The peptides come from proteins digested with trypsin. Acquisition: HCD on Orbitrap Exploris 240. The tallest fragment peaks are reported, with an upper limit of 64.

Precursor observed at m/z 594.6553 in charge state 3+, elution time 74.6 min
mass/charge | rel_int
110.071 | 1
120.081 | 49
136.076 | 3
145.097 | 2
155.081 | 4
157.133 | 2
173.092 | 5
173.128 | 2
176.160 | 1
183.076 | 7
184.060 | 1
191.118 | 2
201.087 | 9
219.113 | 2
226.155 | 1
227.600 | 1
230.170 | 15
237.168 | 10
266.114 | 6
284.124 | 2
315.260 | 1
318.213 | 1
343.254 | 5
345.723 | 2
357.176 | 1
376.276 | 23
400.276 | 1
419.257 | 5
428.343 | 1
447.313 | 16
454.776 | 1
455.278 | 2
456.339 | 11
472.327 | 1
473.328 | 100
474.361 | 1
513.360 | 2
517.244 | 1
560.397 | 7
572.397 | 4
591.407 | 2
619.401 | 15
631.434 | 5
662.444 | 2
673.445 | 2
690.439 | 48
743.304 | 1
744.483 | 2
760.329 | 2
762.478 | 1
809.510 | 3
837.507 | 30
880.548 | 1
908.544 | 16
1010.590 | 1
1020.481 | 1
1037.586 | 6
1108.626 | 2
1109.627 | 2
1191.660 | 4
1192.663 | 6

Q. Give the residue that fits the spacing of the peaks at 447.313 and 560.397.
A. That is a gap of 113.084, so it matches leucine or isoleucine (L/I) (residue mass 113.084).

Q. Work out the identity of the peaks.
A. 376.28 y1 +K[+229.1629] | 447.31 y2 +A | 560.40 y3 +I | 631.43 y4 +A | 762.48 y5 +M | 455.28 y6^2 +F | 173.09 b2 +TA | 517.24 b5 +MNV | 760.33 b7 +NE | 1020.48 b9 +IF | 155.08 b2-H2O | 743.30 b7-NH3 | 145.10 a2 | 357.18 int NEI | 120.08 immonium F | 230.17 whole tag

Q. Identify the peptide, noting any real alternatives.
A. TAMNVNEIFMAIAK[+229.1629], firm

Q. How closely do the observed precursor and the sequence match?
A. m/z calculated: 594.6546. Resulting error: +1.2 ppm.

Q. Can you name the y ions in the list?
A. y1, y2, y3, y4, y5 and y6.

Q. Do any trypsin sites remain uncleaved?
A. None were missed.

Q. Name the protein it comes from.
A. Ras-related protein Rab-5C (Rab5c, P35278), residues 167 to 180.